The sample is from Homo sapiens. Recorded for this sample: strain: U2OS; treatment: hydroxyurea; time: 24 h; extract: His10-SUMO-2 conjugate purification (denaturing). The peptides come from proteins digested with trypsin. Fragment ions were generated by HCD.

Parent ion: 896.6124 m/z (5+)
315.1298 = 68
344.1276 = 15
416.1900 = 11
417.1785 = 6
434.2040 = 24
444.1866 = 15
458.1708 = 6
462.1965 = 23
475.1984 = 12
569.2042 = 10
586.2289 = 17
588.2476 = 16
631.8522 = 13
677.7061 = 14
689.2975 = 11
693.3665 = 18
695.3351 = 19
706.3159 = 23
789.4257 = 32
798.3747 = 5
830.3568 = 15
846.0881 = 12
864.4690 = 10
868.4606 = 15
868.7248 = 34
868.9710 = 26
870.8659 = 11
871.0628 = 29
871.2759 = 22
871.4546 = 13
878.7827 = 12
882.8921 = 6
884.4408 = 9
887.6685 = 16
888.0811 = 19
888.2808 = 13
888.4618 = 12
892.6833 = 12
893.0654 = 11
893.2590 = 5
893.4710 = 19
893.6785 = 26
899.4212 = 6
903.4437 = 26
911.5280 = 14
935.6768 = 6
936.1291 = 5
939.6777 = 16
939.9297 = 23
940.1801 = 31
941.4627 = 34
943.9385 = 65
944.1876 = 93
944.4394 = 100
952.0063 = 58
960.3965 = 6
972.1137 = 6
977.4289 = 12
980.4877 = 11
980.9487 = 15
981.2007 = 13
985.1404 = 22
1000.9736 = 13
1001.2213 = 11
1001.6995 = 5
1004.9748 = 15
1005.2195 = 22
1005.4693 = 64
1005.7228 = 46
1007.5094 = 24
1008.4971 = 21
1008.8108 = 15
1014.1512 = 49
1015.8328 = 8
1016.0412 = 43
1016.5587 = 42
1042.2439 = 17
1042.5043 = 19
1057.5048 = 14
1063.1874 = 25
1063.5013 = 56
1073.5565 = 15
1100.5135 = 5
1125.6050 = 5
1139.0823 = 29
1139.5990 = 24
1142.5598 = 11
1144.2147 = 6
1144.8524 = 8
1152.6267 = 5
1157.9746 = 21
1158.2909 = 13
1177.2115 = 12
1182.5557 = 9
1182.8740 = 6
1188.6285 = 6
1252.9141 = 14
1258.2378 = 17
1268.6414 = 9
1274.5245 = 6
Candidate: ENAFPFPMDNQFSMNGDC(cam)VMDKPLDLSDRFSAIQRQEK selected as M+1
Reliability: 0.40
Alternative assignments: ENAFPFPMDNQFSMN(deam)GDC(cam)VMDKPLDLSDRFSAIQRQEK [0.35]; ENAFPFPMDN(deam)QFSMNGDC(cam)VMDKPLDLSDRFSAIQRQEK [0.05]; ENAFPFPMDNQ(deam)FSMNGDC(cam)VMDKPLDLSDRFSAIQRQEK [0.05]
Neutral mass: 4478.026 Da (M+1 peak)
Fragment matches for the leading candidate: 631.8522: y10++, 789.4257: y13++, 952.0063: y16++, 1016.0412: y17++, 677.7061: y17+++, 1073.5565: y18++, 1139.0823: y19++, 1188.6285: y20++, 1268.6414: y21++, 846.0881: y21+++, 884.4408: y22+++, 903.4437: y23+++, 941.4627: y24+++, 985.1404: y25+++, 1014.1512: y26+++, 1063.1874: y27+++, 1258.2378: y32+++, 315.1298: b3, 462.1965: b4, 706.3159: b6, 444.1866: b4-H2O, 689.2975: b6-NH3, 1274.5245: b11-NH3, 434.2040: a4, 344.1276: int(PMD), 458.1708: int(PMDN), 586.2289: int(PMDNQ), 588.2476: int(PFPMD)